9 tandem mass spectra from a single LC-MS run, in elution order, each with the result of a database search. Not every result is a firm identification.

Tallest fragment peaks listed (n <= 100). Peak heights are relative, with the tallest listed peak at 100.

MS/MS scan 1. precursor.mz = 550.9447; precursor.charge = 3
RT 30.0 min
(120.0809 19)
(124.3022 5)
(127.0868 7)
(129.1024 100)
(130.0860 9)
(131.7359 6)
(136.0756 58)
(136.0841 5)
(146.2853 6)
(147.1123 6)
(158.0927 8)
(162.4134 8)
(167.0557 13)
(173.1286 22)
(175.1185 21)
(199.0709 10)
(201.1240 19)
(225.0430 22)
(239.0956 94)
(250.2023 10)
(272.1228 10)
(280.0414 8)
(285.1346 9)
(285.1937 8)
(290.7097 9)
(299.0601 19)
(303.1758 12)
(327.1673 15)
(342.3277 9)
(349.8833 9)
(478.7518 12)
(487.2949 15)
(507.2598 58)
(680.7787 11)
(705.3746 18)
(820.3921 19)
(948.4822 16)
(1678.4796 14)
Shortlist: {"ESGVDLTKDSMALQR isolated at M+1": 0.90}
Mods: none | Theoretical neutral mass: 1648.8090 Da | Cleavages seen: 6 of 14 | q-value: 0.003
Labelled peaks:
175.1185	y1
303.1758	y2
487.2949	y4
705.3746	y6
820.3921	y7
948.4822	y8
158.0927	y1-17
199.0709	b2-18

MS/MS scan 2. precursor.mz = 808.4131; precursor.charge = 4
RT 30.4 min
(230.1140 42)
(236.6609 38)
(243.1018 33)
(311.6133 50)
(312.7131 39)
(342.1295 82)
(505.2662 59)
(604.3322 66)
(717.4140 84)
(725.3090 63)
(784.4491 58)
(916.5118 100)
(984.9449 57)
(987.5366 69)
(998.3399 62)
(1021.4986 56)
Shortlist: {"QETATPDVAKDQKEAQPTTTTAAQLVDATAK isolated at M+2": 0.60, "something unlisted": 0.40}
Labelled peaks:
505.2662	y5
604.3322	y6
717.4140	y7
916.5118	y9
987.5366	y10
342.1295	b3-17
725.3090	b7-18
230.1140	a2

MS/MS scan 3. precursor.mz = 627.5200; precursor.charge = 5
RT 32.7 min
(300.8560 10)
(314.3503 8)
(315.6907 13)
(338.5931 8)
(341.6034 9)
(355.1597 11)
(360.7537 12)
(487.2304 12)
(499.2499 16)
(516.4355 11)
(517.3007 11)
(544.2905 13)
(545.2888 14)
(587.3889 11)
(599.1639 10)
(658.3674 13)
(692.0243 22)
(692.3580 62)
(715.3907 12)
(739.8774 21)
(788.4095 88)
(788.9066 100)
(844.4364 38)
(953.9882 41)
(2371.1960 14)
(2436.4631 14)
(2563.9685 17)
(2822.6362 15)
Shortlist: {"TGRVMLGETNPADSKPGTIRGDFC[Carbamidomethyl]IQVGR isolated at M+1": 0.90}
Mods: carbamidomethylation on C24 | Theoretical neutral mass: 3131.5604 Da | Cleavages seen: 7 of 28 | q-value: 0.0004
Labelled peaks:
739.8774	y13(2+)
788.4095	y14(2+)
692.0243	y19(3+)
545.2888	b5
658.3674	b6
715.3907	b7
844.4364	b8
499.2499	int. PADSK
692.3580	y19(3+) isotope
788.9066	y14(2+) isotope

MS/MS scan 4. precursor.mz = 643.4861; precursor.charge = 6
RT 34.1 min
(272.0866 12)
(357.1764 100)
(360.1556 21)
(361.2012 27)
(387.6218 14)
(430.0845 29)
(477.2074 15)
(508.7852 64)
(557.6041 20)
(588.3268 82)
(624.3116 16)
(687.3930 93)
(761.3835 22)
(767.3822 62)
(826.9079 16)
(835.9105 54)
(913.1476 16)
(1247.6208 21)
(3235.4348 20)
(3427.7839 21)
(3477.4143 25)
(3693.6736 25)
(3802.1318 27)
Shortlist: {"VEQVPFDSSALHTNKTMVAQHGMVDDGSGKVQVWR isolated at M+2": 0.60, "something unlisted": 0.40}
Labelled peaks:
361.2012	y2
588.3268	y4
687.3930	y5
508.7852	y9(2+)
767.3822	y14(2+)
835.9105	y15(2+)
557.6041	y15(3+)
357.1764	b3
826.9079	y15-18(2+)
360.1556	int. PFD

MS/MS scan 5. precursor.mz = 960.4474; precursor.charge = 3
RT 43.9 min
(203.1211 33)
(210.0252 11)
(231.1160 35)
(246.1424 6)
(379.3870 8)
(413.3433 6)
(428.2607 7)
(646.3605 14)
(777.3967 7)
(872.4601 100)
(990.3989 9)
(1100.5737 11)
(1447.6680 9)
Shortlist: {"MVLWDHDYNKQSEMEVPEAFGPVR isolated at M+2": 0.50, "MVLWDHDYN[Deamidated]KQSEMEVPEAFGPVR isolated at M+1": 0.30, "MVLWDHDYNKQ[Deamidated]SEMEVPEAFGPVR isolated at M+1": 0.05}
The 1 Da shift has two readings: isotope or deamidation.
Labelled peaks, assuming the first:
428.2607	y4
646.3605	y6
872.4601	y8
1100.5737	y10
1447.6680	y13
231.1160	b2
203.1211	a2

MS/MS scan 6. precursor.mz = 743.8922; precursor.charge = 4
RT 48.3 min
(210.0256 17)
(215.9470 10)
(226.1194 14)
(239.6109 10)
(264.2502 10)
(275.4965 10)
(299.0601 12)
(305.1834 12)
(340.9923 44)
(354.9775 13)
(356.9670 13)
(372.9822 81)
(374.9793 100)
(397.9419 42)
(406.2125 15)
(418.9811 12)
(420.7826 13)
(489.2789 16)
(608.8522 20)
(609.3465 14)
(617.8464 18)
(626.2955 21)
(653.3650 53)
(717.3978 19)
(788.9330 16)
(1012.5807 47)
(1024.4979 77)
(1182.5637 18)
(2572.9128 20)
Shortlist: {"HLREGGLLTLSGAQAALTGTPGMLGYGMAK isolated at M+1": 0.90}
Mods: none | Theoretical neutral mass: 2970.5419 Da | Cleavages seen: 8 of 29 | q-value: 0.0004 | Protein's organism: Salmo salar
Labelled peaks:
406.2125	y4
626.2955	y6
1024.4979	y10
1182.5637	y12
489.2789	b9(2+)
617.8464	b12(2+)
653.3650	b13(2+)
717.3978	b14(2+)
608.8522	b12-18(2+)

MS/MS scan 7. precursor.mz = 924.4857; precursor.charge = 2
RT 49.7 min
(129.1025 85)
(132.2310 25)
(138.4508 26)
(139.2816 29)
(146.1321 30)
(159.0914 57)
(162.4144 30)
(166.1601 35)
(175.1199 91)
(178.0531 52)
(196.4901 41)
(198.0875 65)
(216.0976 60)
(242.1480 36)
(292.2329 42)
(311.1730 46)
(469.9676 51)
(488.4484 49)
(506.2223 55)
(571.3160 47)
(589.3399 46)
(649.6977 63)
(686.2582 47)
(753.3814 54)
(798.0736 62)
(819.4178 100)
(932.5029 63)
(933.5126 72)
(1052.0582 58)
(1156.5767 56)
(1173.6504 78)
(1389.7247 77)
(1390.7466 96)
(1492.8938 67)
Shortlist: {"NTLQTDQLITELTAER isolated at M+2": 0.90}
Mods: none | Theoretical neutral mass: 1844.9480 Da | Cleavages seen: 7 of 15 | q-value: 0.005 | Protein's organism: Salmo salar
Labelled peaks:
175.1199	y1
589.3399	y5
819.4178	y7
932.5029	y8
1173.6504	y10
1389.7247	y12
216.0976	b2
571.3160	y5-18
198.0875	b2-18
311.1730	b3-18
933.5126	y8 isotope

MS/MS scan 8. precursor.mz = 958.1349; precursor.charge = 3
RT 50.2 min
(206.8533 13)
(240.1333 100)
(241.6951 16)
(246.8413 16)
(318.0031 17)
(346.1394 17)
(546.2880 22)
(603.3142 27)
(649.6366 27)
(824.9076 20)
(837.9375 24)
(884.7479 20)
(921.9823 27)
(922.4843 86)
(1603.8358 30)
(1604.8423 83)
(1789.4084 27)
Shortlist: {"GSIFTDC[Carbamidomethyl]TFPAAPESLGFKELGPNTSK isolated at M+1": 0.60, "something unlisted": 0.40}
Labelled peaks:
546.2880	y5
603.3142	y6
1603.8358	y15
837.9375	y16(2+)
921.9823	y18(2+)
240.1333	b3-18
922.4843	y18(2+) isotope
1604.8423	y15 isotope

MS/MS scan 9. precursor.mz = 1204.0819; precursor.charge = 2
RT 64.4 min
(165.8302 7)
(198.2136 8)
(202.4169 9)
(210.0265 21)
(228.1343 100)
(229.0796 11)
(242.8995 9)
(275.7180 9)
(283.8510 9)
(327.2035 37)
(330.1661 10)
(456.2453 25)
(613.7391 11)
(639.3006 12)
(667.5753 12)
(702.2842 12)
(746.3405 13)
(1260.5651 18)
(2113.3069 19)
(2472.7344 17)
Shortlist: {"INVEPDGTGLSC[Carbamidomethyl]SLASNMLSELV isolated at M+1": 0.60, "something unlisted": 0.40}
Labelled peaks:
228.1343	b2
327.2035	b3
456.2453	b4
330.1661	int. LSE

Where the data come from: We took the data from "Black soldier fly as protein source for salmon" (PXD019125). The origin of the sample is Salmo salar. Skin mucus soluble protein (20 µg in PBS, pH 8 with ammonium bicarbonate) digested with trypsin overnight; nanoLC (Ultimate 3000) coupled to Q Exactive LC-MS/MS; MaxQuant label-free (MaxLFQ) quantification against salmon proteome. Proteolytic enzyme: trypsin. Spectra were recorded on Q Exactive using HCD fragmentation.